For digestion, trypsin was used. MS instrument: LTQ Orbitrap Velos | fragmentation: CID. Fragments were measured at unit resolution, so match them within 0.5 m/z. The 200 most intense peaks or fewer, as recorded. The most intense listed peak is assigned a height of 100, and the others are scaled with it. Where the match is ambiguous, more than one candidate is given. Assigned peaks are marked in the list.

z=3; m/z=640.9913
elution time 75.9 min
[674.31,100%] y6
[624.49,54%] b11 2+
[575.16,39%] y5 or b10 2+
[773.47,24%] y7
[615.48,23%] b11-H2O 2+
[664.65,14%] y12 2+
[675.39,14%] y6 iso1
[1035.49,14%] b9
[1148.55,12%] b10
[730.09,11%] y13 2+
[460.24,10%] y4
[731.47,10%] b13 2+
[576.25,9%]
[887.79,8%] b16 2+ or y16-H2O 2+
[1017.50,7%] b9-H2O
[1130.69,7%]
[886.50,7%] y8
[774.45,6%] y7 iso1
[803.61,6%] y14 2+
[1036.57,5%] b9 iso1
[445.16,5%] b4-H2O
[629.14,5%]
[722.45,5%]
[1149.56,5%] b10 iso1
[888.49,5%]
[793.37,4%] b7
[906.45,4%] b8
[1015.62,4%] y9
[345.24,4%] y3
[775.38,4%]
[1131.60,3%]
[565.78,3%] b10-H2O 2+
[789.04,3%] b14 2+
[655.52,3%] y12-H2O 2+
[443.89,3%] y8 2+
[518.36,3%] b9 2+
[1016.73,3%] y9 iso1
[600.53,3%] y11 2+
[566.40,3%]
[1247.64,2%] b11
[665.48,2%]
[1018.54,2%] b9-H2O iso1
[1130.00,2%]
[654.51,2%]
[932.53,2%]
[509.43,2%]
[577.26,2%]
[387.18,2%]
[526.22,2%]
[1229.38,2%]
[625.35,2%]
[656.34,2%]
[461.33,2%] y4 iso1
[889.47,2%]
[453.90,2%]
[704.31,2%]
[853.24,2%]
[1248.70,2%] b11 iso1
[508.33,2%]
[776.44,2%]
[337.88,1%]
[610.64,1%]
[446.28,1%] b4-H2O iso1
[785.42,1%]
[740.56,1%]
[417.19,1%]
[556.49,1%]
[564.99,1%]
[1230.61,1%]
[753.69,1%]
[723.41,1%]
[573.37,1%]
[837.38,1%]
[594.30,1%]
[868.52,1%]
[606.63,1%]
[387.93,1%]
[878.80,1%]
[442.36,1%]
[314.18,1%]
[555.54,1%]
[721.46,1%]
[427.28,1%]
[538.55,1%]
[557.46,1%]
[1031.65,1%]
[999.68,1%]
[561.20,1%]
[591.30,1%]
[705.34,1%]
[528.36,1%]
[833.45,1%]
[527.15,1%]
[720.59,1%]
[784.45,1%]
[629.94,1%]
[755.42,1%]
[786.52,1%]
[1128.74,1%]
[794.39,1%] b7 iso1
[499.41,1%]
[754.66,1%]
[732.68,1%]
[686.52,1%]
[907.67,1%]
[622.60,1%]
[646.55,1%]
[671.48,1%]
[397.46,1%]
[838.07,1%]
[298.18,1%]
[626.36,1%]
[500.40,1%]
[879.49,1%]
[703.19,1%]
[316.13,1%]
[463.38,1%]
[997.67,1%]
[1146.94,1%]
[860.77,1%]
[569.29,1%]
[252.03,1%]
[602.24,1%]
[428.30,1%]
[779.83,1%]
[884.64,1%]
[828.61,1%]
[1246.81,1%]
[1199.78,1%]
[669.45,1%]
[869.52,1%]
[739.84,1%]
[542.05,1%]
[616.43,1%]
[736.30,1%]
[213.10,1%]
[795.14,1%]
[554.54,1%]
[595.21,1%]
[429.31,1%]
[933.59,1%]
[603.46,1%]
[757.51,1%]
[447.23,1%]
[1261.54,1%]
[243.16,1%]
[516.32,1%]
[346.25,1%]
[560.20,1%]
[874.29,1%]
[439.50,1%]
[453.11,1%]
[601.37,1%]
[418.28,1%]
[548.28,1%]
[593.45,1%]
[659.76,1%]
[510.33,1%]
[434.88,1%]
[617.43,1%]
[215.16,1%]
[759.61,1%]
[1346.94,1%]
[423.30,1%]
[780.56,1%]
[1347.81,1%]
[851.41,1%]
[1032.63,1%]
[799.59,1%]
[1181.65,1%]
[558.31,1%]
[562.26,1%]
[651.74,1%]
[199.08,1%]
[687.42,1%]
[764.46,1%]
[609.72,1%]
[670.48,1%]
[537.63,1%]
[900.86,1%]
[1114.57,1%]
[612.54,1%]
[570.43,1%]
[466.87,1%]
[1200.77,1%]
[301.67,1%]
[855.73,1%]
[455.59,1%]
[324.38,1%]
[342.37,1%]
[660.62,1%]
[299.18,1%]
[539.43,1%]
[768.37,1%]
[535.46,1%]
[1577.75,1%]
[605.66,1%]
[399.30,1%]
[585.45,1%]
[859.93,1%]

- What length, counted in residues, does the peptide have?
  17 residues.

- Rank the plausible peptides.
  ESVFMQALELVVDDPTK
Confidence: 99%
Lower-ranked matches: none in contention